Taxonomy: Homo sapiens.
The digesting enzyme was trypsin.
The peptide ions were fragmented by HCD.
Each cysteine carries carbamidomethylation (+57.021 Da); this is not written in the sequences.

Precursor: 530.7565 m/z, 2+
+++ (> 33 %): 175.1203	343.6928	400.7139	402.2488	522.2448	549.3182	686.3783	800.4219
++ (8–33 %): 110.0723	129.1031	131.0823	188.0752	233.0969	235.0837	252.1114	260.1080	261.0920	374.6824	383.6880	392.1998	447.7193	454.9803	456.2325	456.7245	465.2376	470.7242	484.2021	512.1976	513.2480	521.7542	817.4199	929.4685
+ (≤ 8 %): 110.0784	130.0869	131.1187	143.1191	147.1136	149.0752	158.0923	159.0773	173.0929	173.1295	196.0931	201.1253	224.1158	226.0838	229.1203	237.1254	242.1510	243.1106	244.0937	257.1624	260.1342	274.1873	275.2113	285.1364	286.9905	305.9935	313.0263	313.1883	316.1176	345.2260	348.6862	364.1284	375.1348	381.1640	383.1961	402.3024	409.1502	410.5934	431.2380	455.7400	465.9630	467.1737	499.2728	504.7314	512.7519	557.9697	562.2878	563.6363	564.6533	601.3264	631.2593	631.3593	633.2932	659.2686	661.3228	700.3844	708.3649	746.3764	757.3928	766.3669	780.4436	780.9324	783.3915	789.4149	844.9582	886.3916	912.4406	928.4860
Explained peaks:
  175.12 y1 +R
  274.19 y2 +V
  345.23 y3 +A
  402.25 y4 +G
  549.32 y5 +F
  686.38 y6 +H
  343.69 y6^2
  800.42 y7 +N
  400.71 y7^2
  929.47 y8 +Q[Deamidated]
  465.24 y8^2
  261.09 b2 +MQ[Deamidated]
  375.13 b3 +N
  512.20 b4 +H
  659.27 b5 +F
  886.39 b8 +GAV
  158.09 y1-NH3
  257.16 y2-NH3
  783.39 y7-NH3
  392.20 y7-NH3^2
  912.44 y8-NH3
  456.72 y8-NH3^2
  233.10 a2
  484.20 a4
  521.75 precursor-H2O^2
  522.24 precursor-NH3^2
  224.12 int(NH-CO)
  244.09 int(Q[Deamidated]N)
  252.11 int(NH)
  285.14 int(HF)
  110.07 imm. H
Call: MQ[Deamidated]NHFGAVR
P(correct): 0.99
Modified residues: deamidation on Q2
Monoisotopic mass: 1059.4920 Da
Precursor mass error: +6.1 ppm
Share of listed intensity explained: 67%
Protein match: Nucleoporin p54 (NUP54, Q7Z3B4)
Residues: 440-448
Measured neutral mass: 1059.498 Da
Residues whose order the peaks leave open: none